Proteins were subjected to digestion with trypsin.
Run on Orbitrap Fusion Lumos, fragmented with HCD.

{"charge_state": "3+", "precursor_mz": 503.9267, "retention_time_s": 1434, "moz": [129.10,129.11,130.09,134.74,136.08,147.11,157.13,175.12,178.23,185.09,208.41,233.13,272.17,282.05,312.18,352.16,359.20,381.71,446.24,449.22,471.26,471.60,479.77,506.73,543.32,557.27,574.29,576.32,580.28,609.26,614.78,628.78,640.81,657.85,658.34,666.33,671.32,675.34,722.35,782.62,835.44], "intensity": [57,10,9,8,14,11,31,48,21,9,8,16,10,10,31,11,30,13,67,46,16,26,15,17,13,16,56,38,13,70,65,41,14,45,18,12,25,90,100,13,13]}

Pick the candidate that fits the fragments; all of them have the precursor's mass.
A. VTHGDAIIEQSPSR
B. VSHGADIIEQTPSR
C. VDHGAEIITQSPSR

It is C, VDHGAEIITQSPSR. Matched ions (b and y): 4 for A, 2 for B and 9 for C.

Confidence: very strong
Identified fragments: 175.12 y1, 359.20 y3, 446.24 y4, 574.29 y5, 675.34 y6, 352.16 b3, 609.26 b6, 722.35 b7, 835.44 b8, 557.27 y5-17, 185.09 SP internal